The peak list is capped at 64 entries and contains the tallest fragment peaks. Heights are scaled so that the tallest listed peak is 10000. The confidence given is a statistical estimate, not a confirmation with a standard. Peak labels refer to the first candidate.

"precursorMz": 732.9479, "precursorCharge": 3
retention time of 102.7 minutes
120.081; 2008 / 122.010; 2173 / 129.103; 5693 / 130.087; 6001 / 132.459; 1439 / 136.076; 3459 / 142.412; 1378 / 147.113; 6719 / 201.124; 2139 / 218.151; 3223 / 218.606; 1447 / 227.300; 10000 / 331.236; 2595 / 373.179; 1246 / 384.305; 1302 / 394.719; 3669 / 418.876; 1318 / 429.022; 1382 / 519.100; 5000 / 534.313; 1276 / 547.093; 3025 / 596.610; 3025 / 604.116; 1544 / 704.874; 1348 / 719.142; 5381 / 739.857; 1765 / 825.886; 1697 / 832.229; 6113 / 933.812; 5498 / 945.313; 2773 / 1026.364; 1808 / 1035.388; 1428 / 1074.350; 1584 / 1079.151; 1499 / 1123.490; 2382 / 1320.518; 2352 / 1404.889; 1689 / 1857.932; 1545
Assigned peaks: 147.113 is y(1); 832.229 is b(7); 130.087 is y(1)-NH3; 129.103 is y(1)-H2O; 933.812 is b(16)(2+); 719.142 is b(6); 519.100 is a(4); 394.719 is y(7)(2+); 218.151 is y(2); 547.093 is b(4); 596.610 is y(16)(3+); 945.313 is b(8); 331.236 is y(3); 1123.490 is y(10); 201.124 is y(2)-NH3; 739.857 is y(13)(2+); 825.886 is y(15)(2+); 1074.350 is b(9); 604.116 is b(5)
Ranked matches:
1) [Glu->pyro-Glu]-EC[Methylthio]C[Methylthio]HGDLLEC[Methylthio]ADDRADLAK (prob. 75%)

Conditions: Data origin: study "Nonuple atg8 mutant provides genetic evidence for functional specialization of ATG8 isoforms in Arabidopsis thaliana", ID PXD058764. Derived from Arabidopsis thaliana. The sample: strain: Col-0; material: seedlings, 7-day-old; extract: streptavidin pull-down of biotinylated proteins, on-bead trypsin digest. Proteins were cut into peptides with trypsin. Spectra were acquired by HCD fragmentation; the instrument was Orbitrap Exploris 480.